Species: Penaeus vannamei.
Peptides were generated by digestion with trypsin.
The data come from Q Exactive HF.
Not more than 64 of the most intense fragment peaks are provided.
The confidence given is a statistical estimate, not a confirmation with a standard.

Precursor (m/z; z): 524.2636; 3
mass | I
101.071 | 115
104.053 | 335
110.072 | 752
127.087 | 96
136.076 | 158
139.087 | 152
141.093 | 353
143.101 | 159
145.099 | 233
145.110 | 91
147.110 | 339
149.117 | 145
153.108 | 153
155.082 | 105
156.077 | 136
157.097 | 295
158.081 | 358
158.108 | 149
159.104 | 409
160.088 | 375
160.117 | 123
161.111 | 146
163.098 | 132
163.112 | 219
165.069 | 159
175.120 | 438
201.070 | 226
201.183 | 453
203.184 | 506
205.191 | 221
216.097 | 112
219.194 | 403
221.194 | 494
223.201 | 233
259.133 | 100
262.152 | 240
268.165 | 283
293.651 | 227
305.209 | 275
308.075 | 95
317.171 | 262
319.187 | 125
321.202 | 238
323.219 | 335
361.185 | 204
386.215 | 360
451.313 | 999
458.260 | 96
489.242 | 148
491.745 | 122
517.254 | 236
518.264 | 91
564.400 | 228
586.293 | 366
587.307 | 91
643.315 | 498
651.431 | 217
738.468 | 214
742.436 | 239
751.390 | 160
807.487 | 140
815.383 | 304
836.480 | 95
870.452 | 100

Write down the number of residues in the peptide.
Residue count: 16.

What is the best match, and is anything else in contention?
{"RGM(ox)VGPSGGLGPQGER": "very high"}

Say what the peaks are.
mz,ion
175.120,y1
361.185,y3
489.242,y4
586.293,y5
293.651,y5++
643.315,y6
870.452,y9
517.254,b5
259.133,b5++
815.383,b9
751.390,b9-CH4SO
518.264,parent-H2O+++
101.071,immonium Q
104.053,immonium M

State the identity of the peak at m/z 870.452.
m/z 870.452 is y9: the last 9 residues (GGLGPQGER), charge 1+.

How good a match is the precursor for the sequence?
+0.5 ppm, based on a calculated m/z of 524.2633.

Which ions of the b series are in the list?
b5 and b9.